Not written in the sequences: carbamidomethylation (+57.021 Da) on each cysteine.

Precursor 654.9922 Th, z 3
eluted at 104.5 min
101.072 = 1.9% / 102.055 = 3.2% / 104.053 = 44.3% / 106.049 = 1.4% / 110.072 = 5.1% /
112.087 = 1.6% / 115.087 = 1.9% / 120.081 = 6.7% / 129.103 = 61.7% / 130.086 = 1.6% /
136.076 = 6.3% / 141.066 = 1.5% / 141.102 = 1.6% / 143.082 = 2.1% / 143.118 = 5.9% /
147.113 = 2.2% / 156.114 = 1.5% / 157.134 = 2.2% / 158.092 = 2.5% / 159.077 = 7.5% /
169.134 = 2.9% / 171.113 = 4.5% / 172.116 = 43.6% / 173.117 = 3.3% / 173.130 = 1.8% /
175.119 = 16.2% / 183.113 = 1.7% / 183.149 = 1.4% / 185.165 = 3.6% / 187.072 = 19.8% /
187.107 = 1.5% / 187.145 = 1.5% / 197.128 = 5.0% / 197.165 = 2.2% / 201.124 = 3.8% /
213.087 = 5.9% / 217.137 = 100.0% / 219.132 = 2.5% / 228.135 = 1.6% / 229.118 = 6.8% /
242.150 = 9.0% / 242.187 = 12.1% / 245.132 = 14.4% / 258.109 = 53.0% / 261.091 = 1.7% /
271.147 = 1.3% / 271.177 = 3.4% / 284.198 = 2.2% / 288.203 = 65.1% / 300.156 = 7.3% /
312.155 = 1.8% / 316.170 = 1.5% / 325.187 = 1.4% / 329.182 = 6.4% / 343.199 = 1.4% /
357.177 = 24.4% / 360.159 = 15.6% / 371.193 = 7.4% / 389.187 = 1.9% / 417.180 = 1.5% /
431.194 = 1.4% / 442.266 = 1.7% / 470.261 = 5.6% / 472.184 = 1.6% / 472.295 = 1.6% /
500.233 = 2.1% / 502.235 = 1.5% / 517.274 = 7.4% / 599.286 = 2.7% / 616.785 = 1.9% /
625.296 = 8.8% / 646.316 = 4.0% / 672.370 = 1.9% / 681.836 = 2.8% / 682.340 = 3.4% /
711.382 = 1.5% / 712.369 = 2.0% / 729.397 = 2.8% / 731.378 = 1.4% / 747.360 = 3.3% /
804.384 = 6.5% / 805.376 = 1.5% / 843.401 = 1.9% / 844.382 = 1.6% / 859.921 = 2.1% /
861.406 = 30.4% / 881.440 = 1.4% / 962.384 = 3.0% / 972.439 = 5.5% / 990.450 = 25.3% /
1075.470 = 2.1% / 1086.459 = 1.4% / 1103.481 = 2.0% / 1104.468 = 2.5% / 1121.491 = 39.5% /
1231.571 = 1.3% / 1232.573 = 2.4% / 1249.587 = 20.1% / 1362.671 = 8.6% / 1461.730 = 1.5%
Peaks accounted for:
ion	m/z
y1	175.119
y2	288.203
y4	517.274
y5	646.316
y6	747.360
y7	804.384
y8	861.406
y9	990.450
y10	1121.491
y11	1249.587
y11++	625.296
y12	1362.671
y12++	681.836
y13	1461.730
y13++	731.378
y16++	859.921
b2	245.132
b3	360.159
b4	431.194
b5	502.235
y1-NH3	158.092
y2-NH3	271.177
y8-H2O	843.401
y8-NH3	844.382
y9-H2O	972.439
y10-H2O	1103.481
y10-NH3	1104.468
y11-H2O	1231.571
y11-NH3++	616.785
a2	217.137
int(AA-CO)	115.087
int(GT-H2O)	141.066
int(AA)	143.082
int(AV-CO)	143.118
int(GT)	159.077
int(AV)	171.113
int(DA)	187.072
int(LD-CO)	201.124
int(LD)	229.118
int(AAV)	242.150
int(IK)	242.187
int(DAA)	258.109
int(ME)	261.091
int(AVI)	284.198
int(LDA)	300.156
int(DAAV)	357.177
int(LDAA)	371.193
int(KME)	389.187
int(VIKM)	472.295
E immonium	102.055
M immonium	104.053
R-NH3 immonium	112.087
y12++ isotope	682.340
Candidate: MLDAAVIKMEGGTENDLR
Est. probability: 0.99
Theoretical neutral mass: 1961.9550 Da
Error: -0.1 ppm
Explained intensity: 74%
Bond coverage: 15 of 17

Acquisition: Biological source: Homo sapiens. Sample conditions: material: peripheral blood mononuclear cells; treatment: untreated control; extract: nuclear proteins; method: Q Exactive LC-MS/MS. Cleavage enzyme: trypsin. Fragmentation used: HCD.